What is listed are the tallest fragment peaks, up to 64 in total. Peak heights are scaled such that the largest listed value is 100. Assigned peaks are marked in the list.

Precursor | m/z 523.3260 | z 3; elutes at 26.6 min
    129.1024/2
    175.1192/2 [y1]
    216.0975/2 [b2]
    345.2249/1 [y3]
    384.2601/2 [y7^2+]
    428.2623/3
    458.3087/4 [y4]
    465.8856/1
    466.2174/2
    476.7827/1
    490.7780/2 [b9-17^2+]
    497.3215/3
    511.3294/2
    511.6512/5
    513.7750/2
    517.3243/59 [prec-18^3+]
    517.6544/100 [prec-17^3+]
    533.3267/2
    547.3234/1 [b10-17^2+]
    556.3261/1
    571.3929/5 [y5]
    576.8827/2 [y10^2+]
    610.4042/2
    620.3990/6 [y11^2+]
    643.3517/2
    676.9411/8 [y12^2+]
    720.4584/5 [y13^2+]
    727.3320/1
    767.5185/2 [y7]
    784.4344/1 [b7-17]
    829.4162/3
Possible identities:
#1 QSLSTRKPVIIAVR | high
PTMs: none
Elemental formula: C69H126N22O19
Precursor error: -0.5 ppm
Order not shown by the fragments: T5-K7, P8-V9, A12-V13
Probable second peptide in the scan: VRLQIQGESQGPVR/3 at m/z 522.96, with 428.2623 is y4, 497.3215 is b4, 610.4042 is b5, 643.3517 is y6, 829.4162 is y8

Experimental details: Sample conditions: run type: standard. The spectra were recorded with HCD fragmentation. Sample: chemically synthesised peptides.